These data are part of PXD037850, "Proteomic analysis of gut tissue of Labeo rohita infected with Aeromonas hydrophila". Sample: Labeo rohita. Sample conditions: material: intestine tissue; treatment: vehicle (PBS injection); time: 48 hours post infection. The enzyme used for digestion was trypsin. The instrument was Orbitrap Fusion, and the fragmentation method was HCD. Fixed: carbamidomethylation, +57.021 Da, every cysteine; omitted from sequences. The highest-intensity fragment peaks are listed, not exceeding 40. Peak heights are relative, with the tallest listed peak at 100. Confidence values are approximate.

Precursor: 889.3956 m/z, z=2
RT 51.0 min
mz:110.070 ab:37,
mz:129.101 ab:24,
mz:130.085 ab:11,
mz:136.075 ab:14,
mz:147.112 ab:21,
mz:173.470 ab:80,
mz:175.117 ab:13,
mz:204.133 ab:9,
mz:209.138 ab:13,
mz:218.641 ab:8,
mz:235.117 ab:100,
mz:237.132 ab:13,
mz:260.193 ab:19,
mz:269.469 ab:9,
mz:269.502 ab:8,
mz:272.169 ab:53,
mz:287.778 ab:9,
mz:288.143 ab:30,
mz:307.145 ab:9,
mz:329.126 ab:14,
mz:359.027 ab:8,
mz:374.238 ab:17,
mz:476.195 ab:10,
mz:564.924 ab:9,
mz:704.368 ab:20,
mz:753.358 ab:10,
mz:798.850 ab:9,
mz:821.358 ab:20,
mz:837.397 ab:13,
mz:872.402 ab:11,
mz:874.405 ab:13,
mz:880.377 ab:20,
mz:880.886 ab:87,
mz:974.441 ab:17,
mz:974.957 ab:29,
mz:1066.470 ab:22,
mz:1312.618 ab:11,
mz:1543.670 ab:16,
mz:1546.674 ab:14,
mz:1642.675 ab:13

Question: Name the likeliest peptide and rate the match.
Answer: HPACFVCSDCGLNLK, almost certain

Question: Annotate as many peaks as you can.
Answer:
110.070 imm H
129.101 y1-H2O+
130.085 y1-NH3+
147.112 y1+
235.117 b2+
260.193 y2+
288.143 b3-H2O+
329.126 int. PAC
374.238 y3+
476.195 int. PACF
704.368 y6+
880.377 precursor-H2O++
880.886 precursor-NH3++
1066.470 y9+
1312.618 y11+
1543.670 y13+

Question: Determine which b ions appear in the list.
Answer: b2.

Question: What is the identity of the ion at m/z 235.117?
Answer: The ion b2+ accounts for m/z 235.117: the first 2 residues (HP), charge 1+.

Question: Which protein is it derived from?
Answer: PDZ and LIM domain protein 3 (H4Q32_020788, A0ABQ8M1J3), residues 362 to 376; it is shared, with other genes numbering 1.